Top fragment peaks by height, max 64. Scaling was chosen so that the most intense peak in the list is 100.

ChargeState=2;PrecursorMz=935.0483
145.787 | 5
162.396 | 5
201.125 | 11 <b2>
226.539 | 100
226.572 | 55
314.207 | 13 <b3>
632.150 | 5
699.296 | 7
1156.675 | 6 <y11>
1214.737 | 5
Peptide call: TVLITGAGPIGLM(+15.99)AIQVAK (confidence 0.60); else anything else (confidence 0.40)
Observed mass: 1868.082 Da

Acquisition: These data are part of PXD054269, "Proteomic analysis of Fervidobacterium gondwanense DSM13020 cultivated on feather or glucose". Sampled organism(s): Fervidobacterium gondwanense DSM 13020. Sample details: strain: DSM 13020; genome: CP126501. Proteins were cut into peptides with trypsin. The peptides were measured on Orbitrap Exploris 480.